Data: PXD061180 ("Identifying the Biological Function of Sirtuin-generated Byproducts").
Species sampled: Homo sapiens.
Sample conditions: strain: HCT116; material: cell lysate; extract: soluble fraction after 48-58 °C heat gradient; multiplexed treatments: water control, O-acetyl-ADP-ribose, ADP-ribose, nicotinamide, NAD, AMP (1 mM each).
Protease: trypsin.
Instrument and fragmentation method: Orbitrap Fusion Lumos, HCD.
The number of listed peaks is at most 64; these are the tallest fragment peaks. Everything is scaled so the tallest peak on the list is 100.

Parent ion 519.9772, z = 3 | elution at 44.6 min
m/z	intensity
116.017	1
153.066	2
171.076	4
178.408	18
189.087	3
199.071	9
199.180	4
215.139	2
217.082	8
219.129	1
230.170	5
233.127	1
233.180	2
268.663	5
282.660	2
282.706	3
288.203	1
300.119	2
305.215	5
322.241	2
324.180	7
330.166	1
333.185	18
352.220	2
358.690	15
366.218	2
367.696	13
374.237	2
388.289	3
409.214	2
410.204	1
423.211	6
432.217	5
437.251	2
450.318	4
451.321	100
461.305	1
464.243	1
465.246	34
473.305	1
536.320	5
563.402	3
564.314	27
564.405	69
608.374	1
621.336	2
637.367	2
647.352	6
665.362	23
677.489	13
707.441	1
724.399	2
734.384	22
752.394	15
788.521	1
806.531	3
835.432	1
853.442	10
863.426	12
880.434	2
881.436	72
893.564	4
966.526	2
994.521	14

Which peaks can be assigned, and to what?
451.321 (y(1)) | 564.405 (y(2)) | 282.706 (y(2)++) | 677.489 (y(3)) | 806.531 (y(4)) | 893.564 (y(5)) | 465.246 (b(1)) | 564.314 (b(2)) | 665.362 (b(3)) | 752.394 (b(4)) | 881.436 (b(5)) | 994.521 (b(6)) | 788.521 (y(4)-H2O) | 647.352 (b(3)-H2O) | 734.384 (b(4)-H2O) | 863.426 (b(5)-H2O) | 437.251 (a(1)) | 536.320 (a(2)) | 637.367 (a(3)) | 724.399 (a(4)) | 853.442 (a(5)) | 966.526 (a(6)) | 171.076 (TS-H2O internal) | 189.087 (TS internal) | 199.071 (SE-H2O internal) | 217.082 (SE internal) | 330.166 (SEL internal) | 305.215 (intact tag)

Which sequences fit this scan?
[+304.2071]-C[+57.0215]VTSELLK[+304.2071]
Conf.: secure, 99%

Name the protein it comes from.
Eukaryotic translation initiation factor 3 subunit G (EIF3G, O75821), residues 25 to 32.